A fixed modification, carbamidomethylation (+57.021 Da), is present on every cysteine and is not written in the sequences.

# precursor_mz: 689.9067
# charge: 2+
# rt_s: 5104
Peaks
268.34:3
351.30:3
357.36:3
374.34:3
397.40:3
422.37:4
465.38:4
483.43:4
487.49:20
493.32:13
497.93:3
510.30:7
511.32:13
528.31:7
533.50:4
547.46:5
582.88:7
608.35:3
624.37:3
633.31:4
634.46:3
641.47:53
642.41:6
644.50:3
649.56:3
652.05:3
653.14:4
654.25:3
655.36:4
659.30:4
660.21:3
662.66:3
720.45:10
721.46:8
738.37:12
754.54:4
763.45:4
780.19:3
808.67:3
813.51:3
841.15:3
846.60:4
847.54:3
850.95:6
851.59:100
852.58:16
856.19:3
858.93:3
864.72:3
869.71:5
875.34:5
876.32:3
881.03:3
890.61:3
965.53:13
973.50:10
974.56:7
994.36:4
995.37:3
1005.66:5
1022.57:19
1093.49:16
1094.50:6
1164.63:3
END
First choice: LTAAGNPLPGIQVK
Confidence: 0.99
Molecular formula: C62H107N17O18; Calculated monoisotopic mass: 1377.7980 Da; Bonds covered: 9 of 13; From protein: RE54693p (Acsx5, Q9VGC5); Organism: Drosophila melanogaster; Precursor neutral mass: 1377.799 Da; Order not shown by the fragments: L1-T2, P9-G10, Q12-K14
Peak annotations:
268.34: b3-H2O+
374.34: y3+
487.49: y4+
510.30: b6-H2O+
511.32: b6-NH3+
528.31: b6+
608.35: b7-NH3+
641.47: y6+
642.41: y6+ 13C
720.45: b8-H2O+
738.37: b8+
754.54: y7+
851.59: y8+
852.58: y8+ 13C
965.53: y9+
1022.57: y10+
1093.49: y11+
1094.50: y11+ 13C
1164.63: y12+

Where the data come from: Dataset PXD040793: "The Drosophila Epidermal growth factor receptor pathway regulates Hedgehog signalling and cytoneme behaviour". The sample derives from Drosophila melanogaster. The digesting enzyme was trypsin. Data were collected with CID fragmentation on LTQ Orbitrap Velos. Fragment masses are of low resolution, good to about 0.5 m/z.